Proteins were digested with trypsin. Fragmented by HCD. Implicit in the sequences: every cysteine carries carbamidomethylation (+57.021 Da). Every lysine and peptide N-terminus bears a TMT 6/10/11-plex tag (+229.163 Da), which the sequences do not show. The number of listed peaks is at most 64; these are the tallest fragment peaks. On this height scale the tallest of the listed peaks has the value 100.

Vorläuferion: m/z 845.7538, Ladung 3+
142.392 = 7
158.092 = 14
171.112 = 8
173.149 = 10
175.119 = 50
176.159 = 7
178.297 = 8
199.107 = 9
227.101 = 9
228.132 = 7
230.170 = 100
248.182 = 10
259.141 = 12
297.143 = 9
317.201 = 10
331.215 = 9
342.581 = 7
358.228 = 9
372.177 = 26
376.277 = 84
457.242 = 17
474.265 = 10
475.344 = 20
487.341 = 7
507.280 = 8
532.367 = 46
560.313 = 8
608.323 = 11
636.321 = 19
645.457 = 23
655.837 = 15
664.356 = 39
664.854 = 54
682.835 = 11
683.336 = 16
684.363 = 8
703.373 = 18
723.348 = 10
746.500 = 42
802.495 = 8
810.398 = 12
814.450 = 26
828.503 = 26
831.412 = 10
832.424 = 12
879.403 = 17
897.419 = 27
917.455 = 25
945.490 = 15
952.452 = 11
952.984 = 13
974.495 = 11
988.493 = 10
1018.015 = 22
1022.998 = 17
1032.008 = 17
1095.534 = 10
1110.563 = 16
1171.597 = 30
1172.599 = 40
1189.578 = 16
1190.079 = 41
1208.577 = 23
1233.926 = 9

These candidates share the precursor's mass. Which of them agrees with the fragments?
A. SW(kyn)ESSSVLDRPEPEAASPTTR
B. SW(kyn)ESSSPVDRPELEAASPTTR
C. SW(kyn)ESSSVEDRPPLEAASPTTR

Which one? B, SW(kyn)ESSSPVDRPELEAASPTTR.

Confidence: 90%
What each peak is: 175.119 y1 | 474.265 y4 | 703.373 y7 | 832.424 y8 | 945.490 y9 | 1171.597 y11 | 664.356 y12(2+) | 317.201 b1 | 507.280 b2 | 636.321 b3 | 723.348 b4 | 810.398 b5 | 897.419 b6 | 1208.577 b9 | 682.835 b10(2+) | 952.452 b15(2+) | 158.092 y1-17 | 259.141 y2-17 | 457.242 y4-17 | 655.837 y12-17(2+) | 879.403 b6-18 | 1022.998 b17-17(2+) | 608.323 a3 | 372.177 ELE internal | 230.170 cleaved tag | 664.854 y12(2+) iso1 | 683.336 b10(2+) iso1 | 1172.599 y11 iso1